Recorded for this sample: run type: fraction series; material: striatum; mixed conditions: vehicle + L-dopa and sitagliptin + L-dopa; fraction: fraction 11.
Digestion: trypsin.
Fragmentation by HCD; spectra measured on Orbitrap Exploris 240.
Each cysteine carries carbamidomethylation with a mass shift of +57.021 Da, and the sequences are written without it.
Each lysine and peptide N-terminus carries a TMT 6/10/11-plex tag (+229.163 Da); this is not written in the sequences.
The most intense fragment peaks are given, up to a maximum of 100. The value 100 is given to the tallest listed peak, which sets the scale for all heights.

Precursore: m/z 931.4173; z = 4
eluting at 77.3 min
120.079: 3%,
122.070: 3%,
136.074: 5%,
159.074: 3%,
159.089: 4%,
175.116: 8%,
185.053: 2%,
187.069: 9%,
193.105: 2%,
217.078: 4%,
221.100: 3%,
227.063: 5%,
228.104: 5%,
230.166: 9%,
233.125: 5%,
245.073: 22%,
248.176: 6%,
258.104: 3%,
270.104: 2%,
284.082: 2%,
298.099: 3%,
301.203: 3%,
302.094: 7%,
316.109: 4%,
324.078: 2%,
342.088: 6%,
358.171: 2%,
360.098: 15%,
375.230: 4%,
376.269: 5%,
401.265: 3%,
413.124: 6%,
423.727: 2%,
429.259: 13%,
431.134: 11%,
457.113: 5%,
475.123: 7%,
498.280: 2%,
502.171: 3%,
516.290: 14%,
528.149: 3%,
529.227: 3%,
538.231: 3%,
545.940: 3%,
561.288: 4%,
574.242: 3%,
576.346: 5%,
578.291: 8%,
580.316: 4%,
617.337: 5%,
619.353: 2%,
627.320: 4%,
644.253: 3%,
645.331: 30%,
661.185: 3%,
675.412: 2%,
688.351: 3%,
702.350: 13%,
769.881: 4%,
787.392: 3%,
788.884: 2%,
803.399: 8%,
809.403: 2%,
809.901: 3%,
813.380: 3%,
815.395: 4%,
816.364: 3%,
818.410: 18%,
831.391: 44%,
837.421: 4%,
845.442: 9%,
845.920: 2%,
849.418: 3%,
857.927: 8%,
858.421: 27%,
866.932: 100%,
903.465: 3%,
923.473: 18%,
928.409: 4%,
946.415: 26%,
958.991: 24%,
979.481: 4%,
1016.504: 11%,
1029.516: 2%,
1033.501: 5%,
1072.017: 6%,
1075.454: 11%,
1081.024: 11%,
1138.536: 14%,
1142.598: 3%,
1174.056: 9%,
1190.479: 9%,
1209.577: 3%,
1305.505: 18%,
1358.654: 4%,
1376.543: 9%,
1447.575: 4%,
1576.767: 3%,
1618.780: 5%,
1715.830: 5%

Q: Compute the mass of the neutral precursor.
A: 3721.640 Da; that is (m/z − 1.00728) times 4.

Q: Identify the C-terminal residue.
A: Residue: arginine (R).

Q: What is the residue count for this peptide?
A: 33 residues in total.

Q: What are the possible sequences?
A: {"AGASEGEDEDDAADEDALPPYSELELSRGELSR": "very strong, 99%"}

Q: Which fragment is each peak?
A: y(1) = 175.116, y(3) = 375.230, y(5) = 561.288, y(10)^2 = 580.316, y(12)^2 = 688.351, y(13)^2 = 769.881, y(14)^2 = 818.410, y(14)^3 = 545.940, y(15)^2 = 866.932, y(15)^3 = 578.291, y(16)^2 = 923.473, y(17)^2 = 958.991, y(18)^2 = 1016.504, y(19)^2 = 1081.024, y(20)^2 = 1138.536, y(21)^2 = 1174.056, y(22)^2 = 1209.577, b(1) = 301.203, b(3) = 429.259, b(4) = 516.290, b(5) = 645.331, b(6) = 702.350, b(7) = 831.391, b(8) = 946.415, b(9) = 1075.454, b(10) = 1190.479, b(11) = 1305.505, b(12) = 1376.543, b(13) = 1447.575, y(7)-NH3 = 787.392, y(9)-NH3 = 1029.516, y(10)-NH3 = 1142.598, y(14)-NH3 = 1618.780, y(14)-H2O^2 = 809.403, y(14)-NH3^2 = 809.901, y(15)-NH3 = 1715.830, y(15)-H2O^2 = 857.927, y(15)-NH3^2 = 858.421, y(19)-H2O^2 = 1072.017, b(4)-H2O = 498.280, b(5)-H2O = 627.320, b(7)-H2O = 813.380, b(8)-H2O = 928.409, a(3) = 401.265, a(5) = 617.337, a(7) = 803.399, AS internal = 159.074, EG internal = 187.069, SE internal = 217.078, ED-H2O internal = 227.063, ED internal = 245.073, DAA internal = 258.104, GED-H2O internal = 284.082, EGE-H2O internal = 298.099, GED internal = 302.094, EGE internal = 316.109, DED-H2O internal = 342.088, PPY internal = 358.171, DED internal = 360.098, EGED internal = 431.134, DEDD internal = 475.123, PPYSE internal = 574.242, immonium Y = 136.074, tag ion = 230.166

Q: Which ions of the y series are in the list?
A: y1, y3, y5, y10, y12, y13, y14, y15, y16, y17, y18, y19, y20, y21 and y22.

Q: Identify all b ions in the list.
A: b1, b3, b4, b5, b6, b7, b8, b9, b10, b11, b12 and b13.

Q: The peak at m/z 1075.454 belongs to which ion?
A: Peak at m/z 1075.454, assigned b(9): the first 9 residues (AGASEGEDE), charge 1+.